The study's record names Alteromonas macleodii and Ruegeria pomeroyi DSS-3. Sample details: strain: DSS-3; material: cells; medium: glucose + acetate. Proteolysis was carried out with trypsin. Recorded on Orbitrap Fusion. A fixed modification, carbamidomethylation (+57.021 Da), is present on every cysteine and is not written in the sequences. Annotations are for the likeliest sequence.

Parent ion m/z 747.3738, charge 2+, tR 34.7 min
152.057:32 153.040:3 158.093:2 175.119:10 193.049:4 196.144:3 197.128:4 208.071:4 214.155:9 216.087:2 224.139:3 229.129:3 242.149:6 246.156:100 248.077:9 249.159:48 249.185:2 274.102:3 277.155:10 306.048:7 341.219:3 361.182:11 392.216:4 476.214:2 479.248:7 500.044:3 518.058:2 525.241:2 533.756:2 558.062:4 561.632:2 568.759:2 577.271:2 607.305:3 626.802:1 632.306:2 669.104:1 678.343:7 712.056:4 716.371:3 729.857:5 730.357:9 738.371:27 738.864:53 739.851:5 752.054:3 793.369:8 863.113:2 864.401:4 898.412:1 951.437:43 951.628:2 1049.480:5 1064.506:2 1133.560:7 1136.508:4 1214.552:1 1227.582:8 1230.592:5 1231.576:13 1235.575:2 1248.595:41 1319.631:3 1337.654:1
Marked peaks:
mz,ion
175.12,y1 +R
246.16,y2 +A
361.18,y3 +D
476.21,y4 +D
632.31,y5 +R
898.41,y7 +HE
533.76,y9²⁺ +PA
577.27,y10²⁺ +S
626.80,y11²⁺ +V
242.15,b2 +QL
341.22,b3 +V
1133.56,b10
1248.60,b11 +D
1319.63,b12 +A
158.09,y1-NH3
229.13,y2-NH3
951.44,y8-H2O
1049.48,y9-NH3
525.24,y9-NH3²⁺
1136.51,y10-NH3
568.76,y10-NH3²⁺
1235.58,y11-NH3
224.14,b2-H2O
716.37,b7-NH3
1230.59,b11-H2O
1231.58,b11-NH3
214.16,a2
738.37,precursor-H2O²⁺
738.86,precursor-NH3²⁺
Candidate: QLVSPAHERDDAR (confidence 99%)
Formula: C61H100N22O22
Calculated monoisotopic mass: 1492.7383 Da
Error: -3.5 ppm
Explained intensity: 63%
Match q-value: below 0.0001
Species: Ruegeria pomeroyi
Measured neutral mass: 1492.733 Da